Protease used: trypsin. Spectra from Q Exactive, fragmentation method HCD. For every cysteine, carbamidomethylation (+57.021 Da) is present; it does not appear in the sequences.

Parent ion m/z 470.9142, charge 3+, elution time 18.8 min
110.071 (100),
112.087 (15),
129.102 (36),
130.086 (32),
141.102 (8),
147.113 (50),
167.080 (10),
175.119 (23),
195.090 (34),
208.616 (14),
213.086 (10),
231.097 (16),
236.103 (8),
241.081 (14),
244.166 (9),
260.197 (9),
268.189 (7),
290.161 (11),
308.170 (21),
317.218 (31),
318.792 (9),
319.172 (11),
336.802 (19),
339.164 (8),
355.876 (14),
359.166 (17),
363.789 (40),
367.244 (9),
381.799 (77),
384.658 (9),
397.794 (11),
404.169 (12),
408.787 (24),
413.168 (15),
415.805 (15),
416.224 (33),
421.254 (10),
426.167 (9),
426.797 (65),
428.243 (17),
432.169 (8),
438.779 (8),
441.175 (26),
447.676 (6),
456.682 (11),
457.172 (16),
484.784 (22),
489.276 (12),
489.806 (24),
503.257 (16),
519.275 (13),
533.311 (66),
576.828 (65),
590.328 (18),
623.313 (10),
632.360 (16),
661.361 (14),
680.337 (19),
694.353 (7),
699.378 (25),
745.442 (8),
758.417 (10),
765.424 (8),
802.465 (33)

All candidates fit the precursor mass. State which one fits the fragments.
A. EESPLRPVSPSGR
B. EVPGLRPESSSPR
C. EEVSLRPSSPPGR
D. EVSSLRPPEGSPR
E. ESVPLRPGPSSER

A, which is EESPLRPVSPSGR.

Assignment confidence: almost certain
Assigned peaks: 112.087: immonium R-NH3, 175.119: y1, 208.616: y4(2+), 231.097: a2, 241.081: b2-H2O, 319.172: y3, 355.876: y10(3+), 367.244: int. PLR, 416.224: y4, 428.243: y8(2+), 484.784: y9(2+), 503.257: y5, 533.311: y10(2+), 576.828: y11(2+), 694.353: b6-H2O, 699.378: y7